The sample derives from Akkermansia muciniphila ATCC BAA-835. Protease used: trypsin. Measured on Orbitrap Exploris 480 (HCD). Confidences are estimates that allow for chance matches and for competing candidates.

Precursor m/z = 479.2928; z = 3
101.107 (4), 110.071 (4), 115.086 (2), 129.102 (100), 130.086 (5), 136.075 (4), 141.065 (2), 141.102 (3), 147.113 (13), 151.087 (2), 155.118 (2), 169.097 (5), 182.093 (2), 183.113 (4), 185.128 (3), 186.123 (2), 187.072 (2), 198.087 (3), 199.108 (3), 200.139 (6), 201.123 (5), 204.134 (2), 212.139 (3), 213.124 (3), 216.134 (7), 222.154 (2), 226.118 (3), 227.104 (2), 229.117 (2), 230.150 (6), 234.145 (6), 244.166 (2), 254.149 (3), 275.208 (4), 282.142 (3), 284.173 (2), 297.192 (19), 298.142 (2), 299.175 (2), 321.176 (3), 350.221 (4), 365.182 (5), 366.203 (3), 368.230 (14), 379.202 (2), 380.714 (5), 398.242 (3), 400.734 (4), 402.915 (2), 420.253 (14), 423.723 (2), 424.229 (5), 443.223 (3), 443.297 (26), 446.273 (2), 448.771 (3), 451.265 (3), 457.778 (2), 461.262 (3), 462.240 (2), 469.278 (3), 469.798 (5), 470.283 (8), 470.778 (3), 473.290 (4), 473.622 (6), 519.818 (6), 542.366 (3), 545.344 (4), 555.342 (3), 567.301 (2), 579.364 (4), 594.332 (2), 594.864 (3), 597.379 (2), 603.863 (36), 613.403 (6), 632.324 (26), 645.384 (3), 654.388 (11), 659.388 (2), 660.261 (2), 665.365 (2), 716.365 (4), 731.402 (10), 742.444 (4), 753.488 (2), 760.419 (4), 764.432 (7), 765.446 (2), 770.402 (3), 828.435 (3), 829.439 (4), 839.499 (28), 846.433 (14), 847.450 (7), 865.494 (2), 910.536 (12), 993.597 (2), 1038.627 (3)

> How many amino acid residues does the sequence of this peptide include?
Residue count: 14.

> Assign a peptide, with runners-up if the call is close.
KTPAKAPEAVPAKK
Match confidence: 99%
Also possible: none

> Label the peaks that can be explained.
* 101.107 = a1
* 129.102 = y1-H2O
* 130.086 = y1-NH3
* 147.113 = y1
* 212.139 = b2-H2O
* 213.124 = b2-NH3
* 222.154 = y4^2+
* 230.150 = b2
* 275.208 = y2
* 297.192 = internal-PAK
* 298.142 = internal-APE
* 368.230 = internal-PAKA
* 398.242 = b4
* 402.915 = y12^3+
* 420.253 = y8^2+
* 443.297 = y4
* 473.290 = precursor-H2O^3+
* 473.622 = precursor-NH3^3+
* 519.818 = y10^2+
* 542.366 = y5
* 555.342 = y11^2+
* 579.364 = b6-H2O
* 594.864 = y12-H2O^2+
* 597.379 = b6
* 603.863 = y12^2+
* 613.403 = y6
* 645.384 = b13^2+
* 654.388 = y13^2+
* 742.444 = y7
* 839.499 = y8
* 910.536 = y9
* 1038.627 = y10